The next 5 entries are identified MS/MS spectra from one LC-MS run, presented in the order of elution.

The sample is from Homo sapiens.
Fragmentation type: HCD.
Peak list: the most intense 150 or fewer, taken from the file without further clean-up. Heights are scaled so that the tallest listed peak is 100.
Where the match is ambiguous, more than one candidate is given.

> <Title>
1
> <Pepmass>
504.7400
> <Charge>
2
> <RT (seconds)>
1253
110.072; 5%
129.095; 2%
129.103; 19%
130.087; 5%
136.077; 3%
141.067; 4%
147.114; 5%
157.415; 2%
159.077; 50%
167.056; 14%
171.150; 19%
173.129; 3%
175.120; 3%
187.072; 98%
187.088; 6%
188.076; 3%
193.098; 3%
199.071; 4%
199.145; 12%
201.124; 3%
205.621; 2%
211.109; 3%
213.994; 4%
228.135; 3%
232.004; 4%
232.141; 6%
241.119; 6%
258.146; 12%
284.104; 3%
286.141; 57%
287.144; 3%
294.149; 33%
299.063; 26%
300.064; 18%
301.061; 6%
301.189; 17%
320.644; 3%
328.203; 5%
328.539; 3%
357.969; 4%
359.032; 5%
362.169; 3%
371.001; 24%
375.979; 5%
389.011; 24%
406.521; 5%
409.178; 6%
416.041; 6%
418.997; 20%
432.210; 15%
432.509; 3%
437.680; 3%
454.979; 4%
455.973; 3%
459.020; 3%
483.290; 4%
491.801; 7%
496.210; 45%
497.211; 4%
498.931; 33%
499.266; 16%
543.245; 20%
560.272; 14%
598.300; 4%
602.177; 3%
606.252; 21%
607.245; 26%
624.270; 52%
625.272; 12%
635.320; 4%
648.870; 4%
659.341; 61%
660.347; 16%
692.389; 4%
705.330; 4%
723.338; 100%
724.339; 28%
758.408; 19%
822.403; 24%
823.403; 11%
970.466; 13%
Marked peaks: y1 +K = 147.114, y2 +M(ox) = 294.149, y3 +D = 409.178, y4 +S = 496.210, y5 +Q = 624.270, y6 +V = 723.338, y6^2 = 362.169, y7 +V = 822.403, b2 +DA = 187.072, b3 +V = 286.141, y1-H2O = 129.103, y1-NH3 = 130.087, y4-CH4SO = 432.210, y5-CH4SO = 560.272, y5-H2O = 606.252, y5-NH3 = 607.245, y6-CH4SO = 659.341, y6-H2O = 705.330, y7-CH4SO = 758.408, a2 = 159.077, a3 = 258.146, int VV-CO = 171.150, int VV = 199.145, int VQ = 228.135, b2 13C = 188.076, b3 13C = 287.144, y4 13C = 497.211, y5 13C = 625.272, y6-CH4SO 13C = 660.347, y6 13C = 724.339, y7 13C = 823.403
Suggested sequence: DAVVQSDM(ox)K - confident
Modified residues: oxidation on M8
Formula: C40H69N11O17S
Mass error: +6.0 ppm
Bonds covered: 7 of 8

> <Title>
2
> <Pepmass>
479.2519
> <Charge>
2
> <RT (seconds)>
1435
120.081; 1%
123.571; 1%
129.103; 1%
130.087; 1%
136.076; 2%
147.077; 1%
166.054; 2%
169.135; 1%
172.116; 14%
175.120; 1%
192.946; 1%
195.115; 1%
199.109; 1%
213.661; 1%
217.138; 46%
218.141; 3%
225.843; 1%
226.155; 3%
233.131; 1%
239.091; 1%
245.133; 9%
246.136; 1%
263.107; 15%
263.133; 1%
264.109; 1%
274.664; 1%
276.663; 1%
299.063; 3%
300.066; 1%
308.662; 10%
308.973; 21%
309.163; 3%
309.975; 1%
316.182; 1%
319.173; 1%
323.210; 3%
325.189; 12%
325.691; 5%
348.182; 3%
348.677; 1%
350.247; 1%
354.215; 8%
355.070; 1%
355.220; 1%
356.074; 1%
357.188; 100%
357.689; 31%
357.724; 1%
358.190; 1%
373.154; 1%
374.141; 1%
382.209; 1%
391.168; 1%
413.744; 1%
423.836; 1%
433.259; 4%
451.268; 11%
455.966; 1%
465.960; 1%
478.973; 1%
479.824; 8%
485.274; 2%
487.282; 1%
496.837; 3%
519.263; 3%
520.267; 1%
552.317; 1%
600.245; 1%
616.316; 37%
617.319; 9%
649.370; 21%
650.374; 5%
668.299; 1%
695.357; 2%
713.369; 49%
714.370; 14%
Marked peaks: y1 +M(ox) = 166.054, y2 +P = 263.107, y3 +Q = 391.168, y4 +K = 519.263, y5 +P = 616.316, y5^2 = 308.662, y6 +P = 713.369, y6^2 = 357.188, b2 +ML = 245.133, y2-CH4SO = 199.109, y3-H2O = 373.154, y3-NH3 = 374.141, y5-CH4SO = 552.317, y5-CH4SO^2 = 276.663, y6-CH4SO = 649.370, y6-CH4SO^2 = 325.189, y6-NH3^2 = 348.677, a2 = 217.138, int PP = 195.115, int PK = 226.155, int PPK = 323.210, int PKQ = 354.215, int PPKQ = 451.268, a2 13C = 218.141, b2 13C = 246.136, y2 13C = 264.109, y5^2 13C = 309.163, y6-CH4SO^2 13C = 325.691, int PKQ 13C = 355.220, y6^2 13C = 357.689, y6^2 13C2 = 358.190, y4 13C = 520.267, y5 13C = 617.319, y6-CH4SO 13C = 650.374, y6 13C = 714.370
Suggested sequence: MLPPKQPM(ox) - confident
Modified residues: oxidation on M8
Formula: C42H72N10O11S2
Mass error: +7.2 ppm
Bonds covered: 6 of 7

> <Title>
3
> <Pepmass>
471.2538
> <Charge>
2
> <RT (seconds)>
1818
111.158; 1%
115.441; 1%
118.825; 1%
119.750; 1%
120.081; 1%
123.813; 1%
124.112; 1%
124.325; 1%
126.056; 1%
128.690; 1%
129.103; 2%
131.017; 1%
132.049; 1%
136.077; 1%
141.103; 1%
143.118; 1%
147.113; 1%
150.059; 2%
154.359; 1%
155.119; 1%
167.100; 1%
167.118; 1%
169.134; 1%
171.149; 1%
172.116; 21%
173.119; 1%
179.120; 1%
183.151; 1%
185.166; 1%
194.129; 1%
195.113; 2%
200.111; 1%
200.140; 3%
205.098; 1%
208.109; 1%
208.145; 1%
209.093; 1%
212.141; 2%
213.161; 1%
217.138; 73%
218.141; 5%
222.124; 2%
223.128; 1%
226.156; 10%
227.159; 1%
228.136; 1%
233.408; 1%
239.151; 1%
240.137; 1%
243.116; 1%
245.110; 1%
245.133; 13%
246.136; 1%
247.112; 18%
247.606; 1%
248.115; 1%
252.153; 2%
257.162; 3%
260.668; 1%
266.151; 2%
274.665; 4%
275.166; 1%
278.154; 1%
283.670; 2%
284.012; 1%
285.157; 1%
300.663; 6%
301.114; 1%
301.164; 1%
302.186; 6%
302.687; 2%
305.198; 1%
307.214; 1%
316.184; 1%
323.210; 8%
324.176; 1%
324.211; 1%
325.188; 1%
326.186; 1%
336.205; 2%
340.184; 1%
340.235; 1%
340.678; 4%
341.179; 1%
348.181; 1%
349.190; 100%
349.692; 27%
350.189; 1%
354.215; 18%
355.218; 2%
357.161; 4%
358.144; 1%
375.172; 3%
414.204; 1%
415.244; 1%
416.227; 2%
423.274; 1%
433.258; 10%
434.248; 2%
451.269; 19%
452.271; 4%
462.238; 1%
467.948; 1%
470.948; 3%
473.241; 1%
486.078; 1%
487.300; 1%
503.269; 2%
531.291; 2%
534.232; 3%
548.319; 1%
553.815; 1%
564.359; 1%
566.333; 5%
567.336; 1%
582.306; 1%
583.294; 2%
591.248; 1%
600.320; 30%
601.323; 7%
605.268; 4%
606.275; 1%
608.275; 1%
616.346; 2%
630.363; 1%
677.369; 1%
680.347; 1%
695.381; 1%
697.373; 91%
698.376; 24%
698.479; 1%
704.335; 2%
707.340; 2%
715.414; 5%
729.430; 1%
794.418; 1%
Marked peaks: y1 +M = 150.059, y2 +P = 247.112, y3 +Q = 375.172, y4 +K = 503.269, y5 +P = 600.320, y5^2 = 300.663, y6 +P = 697.373, y6^2 = 349.190, b2 +ML = 245.133, y1-H2O = 132.049, y3-H2O = 357.161, y3-NH3 = 358.144, y5-NH3 = 583.294, y6-NH3 = 680.347, y6-NH3^2 = 340.678, b3-H2O = 324.176, a2 = 217.138, int PP-CO = 167.118, int PP = 195.113, int PK = 226.156, int KQ = 257.162, int PPK = 323.210, int PKQ = 354.215, int PPKQ = 451.269, int PPKQP = 548.319, a2 13C = 218.141, int PK 13C = 227.159, b2 13C = 246.136, y2 13C = 248.115, y5^2 13C = 301.164, int PPK 13C = 324.211, y6-NH3^2 13C = 341.179, y6^2 13C = 349.692, int PKQ 13C = 355.218, int PPKQ 13C = 452.271, y5 13C = 601.323, y6 13C = 698.376
Suggested sequence: MLPPKQPM - confident
Modified residues: none
Formula: C42H72N10O10S2
Mass error: +6.0 ppm
Bonds covered: 6 of 7

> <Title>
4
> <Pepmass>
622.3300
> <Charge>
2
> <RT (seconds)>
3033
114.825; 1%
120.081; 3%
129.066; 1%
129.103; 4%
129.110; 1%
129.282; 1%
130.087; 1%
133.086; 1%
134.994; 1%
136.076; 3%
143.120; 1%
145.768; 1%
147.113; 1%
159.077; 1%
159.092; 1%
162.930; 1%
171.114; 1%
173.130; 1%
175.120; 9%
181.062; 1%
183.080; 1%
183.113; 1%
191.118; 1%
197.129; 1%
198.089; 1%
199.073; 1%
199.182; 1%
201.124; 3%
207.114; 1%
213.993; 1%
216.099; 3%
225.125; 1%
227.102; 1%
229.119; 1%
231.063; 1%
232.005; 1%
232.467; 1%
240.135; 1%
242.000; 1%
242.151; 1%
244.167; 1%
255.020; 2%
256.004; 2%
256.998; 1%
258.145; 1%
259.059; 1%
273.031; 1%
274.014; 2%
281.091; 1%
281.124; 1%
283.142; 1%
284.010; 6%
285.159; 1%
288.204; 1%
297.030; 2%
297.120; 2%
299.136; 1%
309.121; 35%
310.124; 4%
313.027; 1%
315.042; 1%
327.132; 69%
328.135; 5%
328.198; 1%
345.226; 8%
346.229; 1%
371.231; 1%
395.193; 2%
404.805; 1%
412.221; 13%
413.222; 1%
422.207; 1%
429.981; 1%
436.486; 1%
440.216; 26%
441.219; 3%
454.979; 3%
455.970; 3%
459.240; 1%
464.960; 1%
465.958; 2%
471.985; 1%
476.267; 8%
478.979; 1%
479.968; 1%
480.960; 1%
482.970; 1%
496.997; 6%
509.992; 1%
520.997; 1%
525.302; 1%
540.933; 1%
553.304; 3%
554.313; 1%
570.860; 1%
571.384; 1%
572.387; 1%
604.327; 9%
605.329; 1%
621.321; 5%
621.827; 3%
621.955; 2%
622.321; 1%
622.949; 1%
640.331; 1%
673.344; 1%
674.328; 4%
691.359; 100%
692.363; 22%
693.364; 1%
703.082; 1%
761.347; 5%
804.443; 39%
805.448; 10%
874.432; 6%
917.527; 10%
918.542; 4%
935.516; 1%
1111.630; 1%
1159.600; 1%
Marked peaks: y1 +R = 175.120, y2 +I = 288.204, y3 +G = 345.226, y4 +M = 476.267, y5 +Q = 604.327, y6 +S = 691.359, y7 +I = 804.443, y8 +L = 917.527, b2 +(pyro)-QS = 199.073, b3 +Q = 327.132, b4 +L = 440.216, b5 +I = 553.304, b6 +S = 640.331, y3-NH3 = 328.198, y4-NH3 = 459.240, y6-H2O = 673.344, y6-NH3 = 674.328, b2-H2O = 181.062, b3-H2O = 309.121, b4-H2O = 422.207, a3 = 299.136, a4 = 412.221, a5 = 525.302, int GI-CO = 143.120, int GI = 171.114, int IS-CO = 173.130, int IS-H2O = 183.113, int SQ-H2O = 198.089, int IS = 201.124, int SQ = 216.099, int QL = 242.151, b3-H2O 13C = 310.124, b3 13C = 328.135, y3 13C = 346.229, a4 13C = 413.222, b4 13C = 441.219, y5 13C = 605.329, y6 13C = 692.363, y6 13C2 = 693.364, y7 13C = 805.448
Suggested sequence: (pyro)-QSQLISQMGIR - confident
Modified residues: cyclisation to pyroglutamate on the N-terminus
Formula: C52H90N16O17S
Mass error: +5.1 ppm
Bonds covered: 9 of 10

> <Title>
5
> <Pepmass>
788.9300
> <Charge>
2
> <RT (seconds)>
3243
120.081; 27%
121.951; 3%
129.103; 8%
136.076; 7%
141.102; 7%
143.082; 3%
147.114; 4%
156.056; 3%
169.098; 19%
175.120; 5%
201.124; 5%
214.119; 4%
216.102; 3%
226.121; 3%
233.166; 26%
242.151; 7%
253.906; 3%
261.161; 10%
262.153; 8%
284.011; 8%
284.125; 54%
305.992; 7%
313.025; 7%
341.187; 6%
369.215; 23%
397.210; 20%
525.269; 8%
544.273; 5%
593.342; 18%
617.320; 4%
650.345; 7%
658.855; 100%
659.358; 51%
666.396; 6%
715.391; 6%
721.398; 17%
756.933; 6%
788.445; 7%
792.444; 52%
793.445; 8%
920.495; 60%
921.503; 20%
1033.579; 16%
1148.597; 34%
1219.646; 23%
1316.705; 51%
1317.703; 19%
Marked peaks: y1 +R = 175.120, y2 +S = 262.153, y5 +FAI = 593.342, y6 +Q = 721.398, y7 +A = 792.444, y8 +Q = 920.495, y9 +I = 1033.579, y10 +D = 1148.597, y11 +A = 1219.646, y12 +P = 1316.705, y12^2 = 658.855, y13^2 +L = 715.391, b2 +FL = 261.161, b5 +PAD = 544.273, y12-NH3^2 = 650.345, a2 = 233.166, int PA-CO = 141.102, int PA = 169.098, int IS = 201.124, int IQ = 242.151, int PAD = 284.125, int LPAD = 397.210, int PADIQ = 525.269, imm(F) = 120.081, y12^2 13C = 659.358, y7 13C = 793.445, y8 13C = 921.503, y12 13C = 1317.703
Suggested sequence: FLPADIQAQFAISR - confident
Modified residues: none
Formula: C73H113N19O20
Mass error: +2.9 ppm
Bonds covered: 11 of 13